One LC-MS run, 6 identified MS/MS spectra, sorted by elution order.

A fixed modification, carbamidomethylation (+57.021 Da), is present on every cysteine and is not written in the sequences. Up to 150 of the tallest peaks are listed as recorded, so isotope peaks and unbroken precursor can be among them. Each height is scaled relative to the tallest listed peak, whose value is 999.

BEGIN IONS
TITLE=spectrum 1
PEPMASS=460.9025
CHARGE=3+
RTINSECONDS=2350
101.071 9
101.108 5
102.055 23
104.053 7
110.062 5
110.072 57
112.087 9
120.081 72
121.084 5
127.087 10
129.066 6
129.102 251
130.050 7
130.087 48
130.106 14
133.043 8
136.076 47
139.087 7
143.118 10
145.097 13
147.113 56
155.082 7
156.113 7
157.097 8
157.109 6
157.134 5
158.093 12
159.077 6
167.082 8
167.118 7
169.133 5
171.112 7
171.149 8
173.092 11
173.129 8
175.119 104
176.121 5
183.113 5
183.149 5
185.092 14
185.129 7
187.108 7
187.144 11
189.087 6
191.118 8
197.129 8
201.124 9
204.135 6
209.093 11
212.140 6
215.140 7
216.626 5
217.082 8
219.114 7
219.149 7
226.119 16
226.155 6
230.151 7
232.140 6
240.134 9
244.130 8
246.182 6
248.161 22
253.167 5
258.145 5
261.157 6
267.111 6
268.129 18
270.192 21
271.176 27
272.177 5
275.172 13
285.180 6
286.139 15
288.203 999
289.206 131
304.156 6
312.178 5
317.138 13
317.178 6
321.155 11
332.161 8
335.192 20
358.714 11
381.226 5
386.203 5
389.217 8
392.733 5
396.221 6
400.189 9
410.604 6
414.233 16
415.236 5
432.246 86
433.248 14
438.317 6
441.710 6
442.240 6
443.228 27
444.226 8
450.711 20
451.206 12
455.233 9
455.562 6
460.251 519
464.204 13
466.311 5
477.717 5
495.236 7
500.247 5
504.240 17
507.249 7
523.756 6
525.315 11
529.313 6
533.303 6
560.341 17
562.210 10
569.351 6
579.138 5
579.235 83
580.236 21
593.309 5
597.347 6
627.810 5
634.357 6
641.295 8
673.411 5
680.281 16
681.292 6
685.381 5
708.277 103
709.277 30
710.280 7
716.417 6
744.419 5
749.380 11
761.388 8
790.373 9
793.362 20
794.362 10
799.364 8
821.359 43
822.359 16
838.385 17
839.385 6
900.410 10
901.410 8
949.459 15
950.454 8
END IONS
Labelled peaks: y1 +K = 147.11; y2 +T = 248.16; y3 +S = 335.19; y4 +P = 432.25; y4^2 = 216.63; y5 +K = 560.34; b2 +RC = 317.14; b3 +F = 464.20; b4 +D = 579.24; b5 +E = 708.28; b6 +L = 821.36; b7 +K = 949.46; b8^2 +P = 523.76; y1-H2O = 129.10; y1-NH3 = 130.09; y2-H2O = 230.15; y3-H2O = 317.18; y4-H2O = 414.23; y7-H2O^2 = 392.73; b4-NH3 = 562.21; a5 = 680.28; a6 = 793.36; prec-NH3^3 = 455.23; internal PST-H2O = 268.13; internal PST = 286.14; imm. K = 101.11; imm. E = 102.06; imm. R-NH3 = 112.09; imm. F = 120.08; imm. C(cam) = 133.04; imm. F+i = 121.08; y1-H2O+i = 130.11; y4-H2O+i = 415.24; y4+i = 433.25; b4+i = 580.24; b5+i = 709.28; b5+2i = 710.28; a6+i = 794.36; b6+i = 822.36
What it could be:
1. RCFDELKPSTK (99%)
Intensity explained: 30%
Bonds covered: 9 of 10
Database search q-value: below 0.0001
Observed mass: 1379.686 Da

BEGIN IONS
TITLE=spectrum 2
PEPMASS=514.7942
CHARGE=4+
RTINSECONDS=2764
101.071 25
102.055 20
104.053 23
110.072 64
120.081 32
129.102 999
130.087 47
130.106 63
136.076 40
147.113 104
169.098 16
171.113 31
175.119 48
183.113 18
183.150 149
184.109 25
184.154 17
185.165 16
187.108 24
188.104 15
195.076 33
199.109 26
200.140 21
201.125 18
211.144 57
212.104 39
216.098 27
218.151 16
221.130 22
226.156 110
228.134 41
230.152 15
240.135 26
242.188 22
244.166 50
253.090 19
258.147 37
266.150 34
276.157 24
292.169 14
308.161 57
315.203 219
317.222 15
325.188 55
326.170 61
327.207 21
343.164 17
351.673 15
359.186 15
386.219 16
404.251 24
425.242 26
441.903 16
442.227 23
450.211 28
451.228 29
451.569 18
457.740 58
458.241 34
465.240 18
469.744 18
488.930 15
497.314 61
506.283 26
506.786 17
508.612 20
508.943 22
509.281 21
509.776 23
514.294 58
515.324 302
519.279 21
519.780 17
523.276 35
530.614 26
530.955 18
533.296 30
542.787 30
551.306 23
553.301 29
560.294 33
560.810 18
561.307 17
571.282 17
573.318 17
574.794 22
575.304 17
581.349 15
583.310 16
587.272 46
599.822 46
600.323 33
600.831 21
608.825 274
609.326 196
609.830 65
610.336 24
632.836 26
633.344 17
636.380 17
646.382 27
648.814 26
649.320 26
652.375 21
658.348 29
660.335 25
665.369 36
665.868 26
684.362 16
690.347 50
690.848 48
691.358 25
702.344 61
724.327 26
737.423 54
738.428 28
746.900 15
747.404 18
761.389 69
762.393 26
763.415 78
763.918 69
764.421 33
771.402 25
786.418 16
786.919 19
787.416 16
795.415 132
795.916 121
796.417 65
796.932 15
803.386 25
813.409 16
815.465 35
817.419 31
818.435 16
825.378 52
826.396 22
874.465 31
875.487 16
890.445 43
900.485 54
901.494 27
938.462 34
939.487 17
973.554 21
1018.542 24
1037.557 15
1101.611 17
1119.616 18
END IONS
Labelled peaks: y1 +R = 175.12; y3 +M[Oxidation]Q = 450.21; y4 +H = 587.27; y5 +H = 724.33; y6 +T = 825.38; y7 +I = 938.46; y7^2 = 469.74; y8^2 +V = 519.28; y9^2 +Q = 583.31; y10^2 +V = 632.84; y11^2 +D = 690.35; y12^2 +I = 746.90; y13^2 +P = 795.42; y13^3 = 530.61; y14^3 +K = 573.32; b2 +IK = 242.19; y4-CH4SO = 523.28; y5-CH4SO = 660.34; y7-CH4SO = 874.47; y9-NH3^2 = 574.79; y10-CH4SO^2 = 600.83; y11-CH4SO^2 = 658.35; y13-CH4SO^2 = 763.42; y13-H2O^2 = 786.42; imm. Q = 101.07; imm. M = 104.05; imm. H = 110.07; y8^2+i = 519.78; y10^2+i = 633.34; y11^2+i = 690.85; y12^2+i = 747.40; y13-CH4SO^2+i = 763.92; y13-CH4SO^2+2i = 764.42; y13-H2O^2+i = 786.92; y13-H2O^2+2i = 787.42; y13^2+i = 795.92; y13^2+2i = 796.42
What it could be:
1. IKPKPIDVQVITHHM[Oxidation]QR (90%)
Intensity explained: 20%
Bonds covered: 14 of 16
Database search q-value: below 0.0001
Observed mass: 2055.148 Da

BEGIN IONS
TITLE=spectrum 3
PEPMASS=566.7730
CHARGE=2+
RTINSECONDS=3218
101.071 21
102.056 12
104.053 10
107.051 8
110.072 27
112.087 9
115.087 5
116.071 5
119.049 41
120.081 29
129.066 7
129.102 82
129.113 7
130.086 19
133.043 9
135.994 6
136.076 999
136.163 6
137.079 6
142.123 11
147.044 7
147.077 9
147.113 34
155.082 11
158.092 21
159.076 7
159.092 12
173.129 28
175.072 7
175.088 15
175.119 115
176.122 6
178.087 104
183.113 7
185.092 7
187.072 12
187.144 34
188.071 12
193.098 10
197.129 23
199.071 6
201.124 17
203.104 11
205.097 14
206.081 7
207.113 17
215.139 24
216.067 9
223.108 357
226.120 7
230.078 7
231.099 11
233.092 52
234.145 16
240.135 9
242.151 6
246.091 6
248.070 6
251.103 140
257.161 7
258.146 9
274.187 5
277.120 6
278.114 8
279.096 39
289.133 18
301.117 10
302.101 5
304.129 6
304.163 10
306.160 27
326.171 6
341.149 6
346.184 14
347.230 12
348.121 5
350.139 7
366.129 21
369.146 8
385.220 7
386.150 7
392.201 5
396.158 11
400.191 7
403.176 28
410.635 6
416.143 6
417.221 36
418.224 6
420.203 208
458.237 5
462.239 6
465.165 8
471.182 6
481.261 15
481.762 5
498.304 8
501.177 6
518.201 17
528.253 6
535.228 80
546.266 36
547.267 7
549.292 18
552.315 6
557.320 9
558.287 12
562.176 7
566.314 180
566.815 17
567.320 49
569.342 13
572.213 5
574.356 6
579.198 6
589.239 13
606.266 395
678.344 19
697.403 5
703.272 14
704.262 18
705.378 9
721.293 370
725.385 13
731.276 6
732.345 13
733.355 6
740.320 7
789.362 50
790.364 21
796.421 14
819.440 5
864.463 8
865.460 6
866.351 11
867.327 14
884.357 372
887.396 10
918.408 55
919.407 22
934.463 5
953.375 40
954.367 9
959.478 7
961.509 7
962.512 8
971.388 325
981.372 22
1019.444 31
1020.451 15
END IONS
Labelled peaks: y1 +R = 175.12; y3 +GN = 346.18; y4 +A = 417.22; y5 +E = 546.27; y6 +W = 732.35; y7 +G = 789.36; y8 +E = 918.41; b2 +IT = 215.14; y1-NH3 = 158.09; y4-NH3 = 400.19; y5-H2O = 528.25; b2-H2O = 197.13; b3-H2O = 326.17; a2 = 187.14; imm. E = 102.06; imm. R-NH3 = 112.09; imm. R = 129.11; imm. W = 159.09; y1+i = 176.12; y4+i = 418.22; y5+i = 547.27; y6+i = 733.36; y7+i = 790.36; y8+i = 919.41
What it could be:
1. ITEGWEAGNR (90%)
Intensity explained: 10%
Bonds covered: 7 of 9
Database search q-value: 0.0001
Observed mass: 1131.531 Da

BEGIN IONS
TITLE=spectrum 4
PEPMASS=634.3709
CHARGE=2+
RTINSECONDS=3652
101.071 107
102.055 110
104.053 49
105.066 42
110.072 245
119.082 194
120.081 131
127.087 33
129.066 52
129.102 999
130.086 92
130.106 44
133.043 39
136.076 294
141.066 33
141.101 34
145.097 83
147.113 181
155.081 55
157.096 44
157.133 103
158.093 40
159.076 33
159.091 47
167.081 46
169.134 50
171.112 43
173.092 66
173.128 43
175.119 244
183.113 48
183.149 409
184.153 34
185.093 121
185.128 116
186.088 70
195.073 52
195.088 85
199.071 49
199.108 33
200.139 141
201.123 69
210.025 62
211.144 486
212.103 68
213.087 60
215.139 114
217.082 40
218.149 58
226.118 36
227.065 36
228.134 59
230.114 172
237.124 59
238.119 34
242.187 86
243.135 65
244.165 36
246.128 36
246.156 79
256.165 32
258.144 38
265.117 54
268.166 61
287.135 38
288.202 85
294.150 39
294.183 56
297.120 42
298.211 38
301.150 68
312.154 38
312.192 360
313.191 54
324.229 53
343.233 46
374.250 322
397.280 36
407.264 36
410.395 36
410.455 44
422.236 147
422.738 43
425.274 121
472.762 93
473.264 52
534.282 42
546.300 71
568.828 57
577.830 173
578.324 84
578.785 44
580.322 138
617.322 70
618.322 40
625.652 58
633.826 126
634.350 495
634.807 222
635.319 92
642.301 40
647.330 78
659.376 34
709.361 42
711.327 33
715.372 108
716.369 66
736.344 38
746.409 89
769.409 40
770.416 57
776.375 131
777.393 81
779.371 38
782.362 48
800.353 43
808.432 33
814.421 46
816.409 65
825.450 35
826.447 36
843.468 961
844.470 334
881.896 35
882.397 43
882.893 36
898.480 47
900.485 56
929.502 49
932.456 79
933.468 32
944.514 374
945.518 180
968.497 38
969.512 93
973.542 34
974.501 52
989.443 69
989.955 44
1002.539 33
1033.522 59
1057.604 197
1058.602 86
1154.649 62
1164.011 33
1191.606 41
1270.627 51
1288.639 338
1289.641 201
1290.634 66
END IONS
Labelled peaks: y1 +K = 147.11; y3 +AR = 374.25; y5 +GD = 546.30; y6 +I = 659.38; y7 +S = 746.41; y8 +P = 843.47; y8^2 = 422.24; y9 +T = 944.51; y9^2 = 472.76; y10 +I = 1057.60; y11 +P = 1154.65; y11^2 = 577.83; b2 +IP = 211.14; b3 +I = 324.23; b4 +T = 425.27; y1-H2O = 129.10; y1-NH3 = 130.09; y8-H2O = 825.45; y8-NH3 = 826.45; y11-H2O^2 = 568.83; b4-H2O = 407.26; a2 = 183.15; a4 = 397.28; internal SIG = 258.14; internal PIT-H2O = 294.18; internal PIT = 312.19; y1-H2O+i = 130.11; a2+i = 184.15; y8^2+i = 422.74; y9^2+i = 473.26; y8+i = 844.47; y9+i = 945.52; y10+i = 1058.60
What it could be:
1. IPITPSIGDARK (98%)
Intensity explained: 42%
Bonds covered: 9 of 11
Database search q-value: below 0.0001
Observed mass: 1266.727 Da

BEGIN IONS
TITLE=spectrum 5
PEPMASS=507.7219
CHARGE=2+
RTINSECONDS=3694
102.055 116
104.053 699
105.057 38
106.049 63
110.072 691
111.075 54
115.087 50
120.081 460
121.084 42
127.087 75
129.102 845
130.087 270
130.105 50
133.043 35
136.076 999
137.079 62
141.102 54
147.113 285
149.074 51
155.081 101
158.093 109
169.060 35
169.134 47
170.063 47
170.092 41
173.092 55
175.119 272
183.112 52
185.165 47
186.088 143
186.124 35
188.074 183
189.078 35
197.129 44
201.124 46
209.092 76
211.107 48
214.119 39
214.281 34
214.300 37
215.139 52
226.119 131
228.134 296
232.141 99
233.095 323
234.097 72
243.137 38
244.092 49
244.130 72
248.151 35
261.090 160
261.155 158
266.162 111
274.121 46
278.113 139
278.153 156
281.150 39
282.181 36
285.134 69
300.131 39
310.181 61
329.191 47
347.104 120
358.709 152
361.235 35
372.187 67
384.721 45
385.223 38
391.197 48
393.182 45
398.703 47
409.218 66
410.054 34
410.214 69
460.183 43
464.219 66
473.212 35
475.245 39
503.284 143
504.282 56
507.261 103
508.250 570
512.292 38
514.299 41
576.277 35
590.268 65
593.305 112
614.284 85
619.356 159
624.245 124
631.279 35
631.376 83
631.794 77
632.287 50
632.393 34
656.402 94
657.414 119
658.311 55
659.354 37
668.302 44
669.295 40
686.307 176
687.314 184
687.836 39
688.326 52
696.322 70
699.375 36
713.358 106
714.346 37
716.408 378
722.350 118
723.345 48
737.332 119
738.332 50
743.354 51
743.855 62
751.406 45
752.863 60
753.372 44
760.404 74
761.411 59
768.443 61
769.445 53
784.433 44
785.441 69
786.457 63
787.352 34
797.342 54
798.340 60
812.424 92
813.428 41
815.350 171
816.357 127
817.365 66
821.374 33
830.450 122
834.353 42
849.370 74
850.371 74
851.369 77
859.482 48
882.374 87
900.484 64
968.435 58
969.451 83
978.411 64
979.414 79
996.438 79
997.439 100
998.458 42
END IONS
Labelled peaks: y1 +K = 147.11; y2 +M = 278.15; y3 +D = 393.18; y4 +A = 464.22; y5 +C = 624.25; y6 +L = 737.33; y7 +N = 851.37; b2 +YN = 278.11; b3 +L = 391.20; y1-H2O = 129.10; y1-NH3 = 130.09; y7-NH3 = 834.35; b2-NH3 = 261.09; internal CAD = 347.10; internal LCAD = 460.18; imm. M = 104.05; imm. C(cam) = 133.04; imm. Y = 136.08; imm. M+i = 105.06; y1-H2O+i = 130.11; imm. Y+i = 137.08; y6+i = 738.33
What it could be:
1. YNLCADMK (99%)
Intensity explained: 28%
Bonds covered: 7 of 7
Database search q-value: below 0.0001
Observed mass: 1013.429 Da

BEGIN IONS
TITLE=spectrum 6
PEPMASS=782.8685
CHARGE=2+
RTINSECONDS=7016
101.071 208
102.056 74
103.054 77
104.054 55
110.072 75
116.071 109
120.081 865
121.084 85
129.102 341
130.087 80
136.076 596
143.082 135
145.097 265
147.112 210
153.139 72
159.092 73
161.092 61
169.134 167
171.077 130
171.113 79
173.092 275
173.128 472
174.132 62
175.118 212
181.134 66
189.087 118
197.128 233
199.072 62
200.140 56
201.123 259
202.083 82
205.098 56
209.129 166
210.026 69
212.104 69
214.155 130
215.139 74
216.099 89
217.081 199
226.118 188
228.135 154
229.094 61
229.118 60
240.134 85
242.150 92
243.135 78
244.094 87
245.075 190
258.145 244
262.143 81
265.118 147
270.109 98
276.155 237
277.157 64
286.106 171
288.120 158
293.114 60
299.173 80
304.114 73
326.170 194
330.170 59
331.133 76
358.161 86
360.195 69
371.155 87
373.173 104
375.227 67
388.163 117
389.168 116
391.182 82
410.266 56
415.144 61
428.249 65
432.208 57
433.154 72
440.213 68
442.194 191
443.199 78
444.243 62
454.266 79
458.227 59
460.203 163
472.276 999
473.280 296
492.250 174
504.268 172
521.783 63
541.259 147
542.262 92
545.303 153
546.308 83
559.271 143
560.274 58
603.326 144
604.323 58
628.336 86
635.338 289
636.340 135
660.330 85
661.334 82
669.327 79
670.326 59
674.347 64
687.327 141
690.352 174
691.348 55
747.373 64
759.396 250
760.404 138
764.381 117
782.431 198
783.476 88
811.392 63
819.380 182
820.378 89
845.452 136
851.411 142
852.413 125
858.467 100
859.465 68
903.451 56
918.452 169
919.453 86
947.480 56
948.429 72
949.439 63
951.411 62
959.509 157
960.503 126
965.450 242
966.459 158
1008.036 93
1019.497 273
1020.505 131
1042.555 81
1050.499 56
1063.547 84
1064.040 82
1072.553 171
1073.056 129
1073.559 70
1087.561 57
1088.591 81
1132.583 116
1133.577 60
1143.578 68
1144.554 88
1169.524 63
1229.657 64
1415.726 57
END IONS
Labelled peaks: y1 +K = 147.11; y2 +D = 262.14; y3 +E = 391.18; y4 +L = 504.27; y5 +W = 690.35; y6 +E = 819.38; y7 +V = 918.45; y8 +T = 1019.50; y9 +L = 1132.58; b2 +ST = 189.09; b3 +D = 304.11; b4 +E = 433.15; y1-H2O = 129.10; y1-NH3 = 130.09; y3-H2O = 373.17; b2-H2O = 171.08; b3-H2O = 286.11; b4-H2O = 415.14; a2 = 161.09; imm. E = 102.06; imm. W = 159.09; y6+i = 820.38; y7+i = 919.45; y8+i = 1020.51; y9+i = 1133.58
What it could be:
1. STDELTVEWLEDK (90%)
Intensity explained: 16%
Bonds covered: 11 of 12
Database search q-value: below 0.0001
Observed mass: 1563.722 Da
Looks chimeric with: TATDAVQIFGGNGFNSEYPVEK (3+), giving b2 = 173.09; y2 = 276.16; b4 = 389.17; b5 = 460.20; y4 = 472.28; b6 = 559.27; y5 = 635.34; b7 = 687.33; y6 = 764.38; y7 = 851.41; b9 = 947.48; y8 = 965.45

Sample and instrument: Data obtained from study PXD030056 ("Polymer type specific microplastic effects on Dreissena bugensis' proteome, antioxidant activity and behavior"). The sample derives from Dreissena rostriformis bugensis. Sample details: material: digestive gland. For digestion, trypsin was used. The peptides were measured on Q Exactive HF-X.